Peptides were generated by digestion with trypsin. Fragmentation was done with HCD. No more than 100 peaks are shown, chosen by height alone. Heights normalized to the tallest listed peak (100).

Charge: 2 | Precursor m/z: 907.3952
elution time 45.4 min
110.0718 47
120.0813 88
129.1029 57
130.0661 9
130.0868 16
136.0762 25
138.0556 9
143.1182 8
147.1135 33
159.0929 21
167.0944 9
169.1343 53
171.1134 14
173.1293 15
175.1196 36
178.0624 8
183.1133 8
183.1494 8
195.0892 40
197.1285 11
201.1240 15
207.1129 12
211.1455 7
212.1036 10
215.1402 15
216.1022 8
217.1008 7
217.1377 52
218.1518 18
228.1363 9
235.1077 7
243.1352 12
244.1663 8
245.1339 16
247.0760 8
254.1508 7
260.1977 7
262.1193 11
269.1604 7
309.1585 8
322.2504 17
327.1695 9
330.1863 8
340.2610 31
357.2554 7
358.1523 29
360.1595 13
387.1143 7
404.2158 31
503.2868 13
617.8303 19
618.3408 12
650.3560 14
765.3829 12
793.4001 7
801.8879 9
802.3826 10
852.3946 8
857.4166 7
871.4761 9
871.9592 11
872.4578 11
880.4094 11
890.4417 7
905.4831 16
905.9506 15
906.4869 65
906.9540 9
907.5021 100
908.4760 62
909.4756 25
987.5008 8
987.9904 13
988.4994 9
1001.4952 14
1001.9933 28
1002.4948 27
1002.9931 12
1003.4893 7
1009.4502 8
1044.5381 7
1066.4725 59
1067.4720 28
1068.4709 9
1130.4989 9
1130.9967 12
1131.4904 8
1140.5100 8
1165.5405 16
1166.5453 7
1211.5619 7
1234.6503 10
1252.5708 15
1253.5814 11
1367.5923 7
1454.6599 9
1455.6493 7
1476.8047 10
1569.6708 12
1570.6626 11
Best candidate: IMDSDSVGEDDFVGEAK
Estimated confidence: almost certain, 99%
Molecular formula: C75H116N18O32S
Monoisotopic mass: 1812.7724 Da
Precursor mass error: +1.9 ppm
Matched intensity: 33%
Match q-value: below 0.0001
Stretches of unproven order: I1-M2, G14-E15
Peak annotations:
ion	m/z
y1	147.1135
y2	218.1518
y4	404.2158
y5	503.2868
y6	650.3560
y7	765.3829
y8	880.4094
y9	1009.4502
y10	1066.4725
y11	1165.5405
y12	1252.5708
y13	1367.5923
y14	1454.6599
y15	1569.6708
b2	245.1339
b3	360.1595
y1-H2O	129.1029
y1-NH3	130.0868
y2-NH3	201.1240
a2	217.1377
imm(F)	120.0813
y10 13C	1067.4720
y10 13C2	1068.4709
y11 13C	1166.5453
y12 13C	1253.5814
y15 13C	1570.6626